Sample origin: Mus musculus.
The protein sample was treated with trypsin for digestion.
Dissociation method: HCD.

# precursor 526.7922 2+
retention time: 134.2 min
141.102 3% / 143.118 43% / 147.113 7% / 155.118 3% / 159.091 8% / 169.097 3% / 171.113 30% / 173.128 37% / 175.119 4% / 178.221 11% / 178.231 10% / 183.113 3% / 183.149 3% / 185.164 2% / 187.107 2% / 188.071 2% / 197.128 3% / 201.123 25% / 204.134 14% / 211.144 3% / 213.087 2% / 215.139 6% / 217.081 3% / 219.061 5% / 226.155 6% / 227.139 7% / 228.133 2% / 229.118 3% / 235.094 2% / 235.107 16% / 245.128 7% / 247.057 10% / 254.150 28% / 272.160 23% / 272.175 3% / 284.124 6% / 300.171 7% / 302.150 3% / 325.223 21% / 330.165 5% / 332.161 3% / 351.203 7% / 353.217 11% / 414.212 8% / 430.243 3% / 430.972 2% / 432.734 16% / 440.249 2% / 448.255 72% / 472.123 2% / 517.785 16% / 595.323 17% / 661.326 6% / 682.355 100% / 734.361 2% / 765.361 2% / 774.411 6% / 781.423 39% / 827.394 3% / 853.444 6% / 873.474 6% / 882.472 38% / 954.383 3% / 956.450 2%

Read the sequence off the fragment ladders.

For the precursor at m/z 526.7922 in charge state 2+, the neutral mass is 1051.570 Da.

y ions: C-terminus first, starting mass water plus a proton (19.018):
y1 147.113: +128.095 = K
y2 204.134: +57.021 = G
y3 351.203: +147.069 = F
y4 448.255: +97.052 = P
y5 595.323: +147.068 = F
y6 682.355: +87.032 = S
y7 781.423: +99.068 = V
y8 882.472: +101.049 = T
Last y ion to MH+: 170.11 = tentatively A + V, or G + L/I, order unknown

b series (read from the N-terminus; start 1.007, a proton):
b2 171.113: +170.106 = tentatively A + V, or G + L/I, order unknown
b3 272.160: +101.047 = T

That gives [gap 170.106]TVSFPFGK; these steps do not settle the rest.

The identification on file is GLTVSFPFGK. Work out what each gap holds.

GL weighs 170.106, for the gap of 170.106.
Calculated mass 1051.570 Da; observed 1051.570 Da.

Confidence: confident, 99%
Fragment annotation:
mz,ion
143.118,a2
147.113,y1
171.113,b2
173.128,int TV-28
183.113,int TV-18
187.107,y2-17
197.128,int LT-18
201.123,int TV
204.134,y2
215.139,int LT
235.107,int SF
245.128,int FP
254.150,b3-18
272.160,b3
302.150,int PFG
332.161,int SFP
351.203,y3
353.217,b4-18
430.243,y4-18
432.734,y8-18^2
440.249,b5-18
448.255,y4
517.785,precursor-18^2
595.323,y5
682.355,y6
781.423,y7
882.472,y8